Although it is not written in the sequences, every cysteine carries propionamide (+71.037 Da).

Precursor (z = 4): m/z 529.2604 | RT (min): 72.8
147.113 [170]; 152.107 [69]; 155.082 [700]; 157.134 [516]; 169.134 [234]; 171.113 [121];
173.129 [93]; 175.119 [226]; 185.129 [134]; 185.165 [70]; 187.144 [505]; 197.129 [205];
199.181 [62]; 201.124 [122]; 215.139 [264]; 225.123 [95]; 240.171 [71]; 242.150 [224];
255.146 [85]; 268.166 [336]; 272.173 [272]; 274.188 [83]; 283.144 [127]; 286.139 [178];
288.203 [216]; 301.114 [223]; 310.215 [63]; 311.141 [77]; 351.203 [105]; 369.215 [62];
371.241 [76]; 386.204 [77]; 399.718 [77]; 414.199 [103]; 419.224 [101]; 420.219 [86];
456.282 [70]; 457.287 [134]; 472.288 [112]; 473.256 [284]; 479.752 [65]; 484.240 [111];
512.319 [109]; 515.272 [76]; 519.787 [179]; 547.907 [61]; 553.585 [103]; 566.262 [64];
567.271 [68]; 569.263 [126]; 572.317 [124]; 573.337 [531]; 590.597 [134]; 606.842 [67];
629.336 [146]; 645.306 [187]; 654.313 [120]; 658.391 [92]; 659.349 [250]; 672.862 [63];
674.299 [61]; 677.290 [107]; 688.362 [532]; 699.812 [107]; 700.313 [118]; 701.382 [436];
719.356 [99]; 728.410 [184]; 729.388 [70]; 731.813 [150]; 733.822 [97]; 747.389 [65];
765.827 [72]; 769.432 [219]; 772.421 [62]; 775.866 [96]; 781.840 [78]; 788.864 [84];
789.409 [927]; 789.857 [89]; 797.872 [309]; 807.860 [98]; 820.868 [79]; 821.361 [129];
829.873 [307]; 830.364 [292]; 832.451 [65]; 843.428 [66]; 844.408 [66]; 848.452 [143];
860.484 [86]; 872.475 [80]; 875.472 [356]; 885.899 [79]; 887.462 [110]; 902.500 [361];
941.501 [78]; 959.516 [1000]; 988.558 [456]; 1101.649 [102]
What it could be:
1) LTLQPVDNSTISLQM(ox)GTNK and a calcium ion in place of two protons (+37.947 Da), position not fixed by the fragments (uncertain, 40%)
2) anything else (uncertain, 60%)
Neutral mass: 2113.012 Da
Fragment annotation: 147.113 is y1 | 419.224 is y4 | 566.262 is y5 | 731.813 is y13 2+ | 829.873 is y15 2+ | 215.139 is b2 | 456.282 is b4 | 677.290 is y6-NH3 | 699.812 is y13-CH4SO 2+ | 797.872 is y15-CH4SO 2+ | 820.868 is y15-H2O 2+ | 821.361 is y15-NH3 2+ | 197.129 is b2-H2O | 310.215 is b3-H2O | 187.144 is a2 | 700.313 is y13-CH4SO 2+ M+1

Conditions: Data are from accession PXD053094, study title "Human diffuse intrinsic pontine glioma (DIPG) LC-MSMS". The sample was prepared from Homo sapiens. Sample details: material: anti-Flag immunoprecipitate from whole-cell lysate; extract: Flag affinity pull-down, SDS-PAGE gel bands. Peptides were produced with trypsin as the protease. Measured on Q Exactive HF (HCD).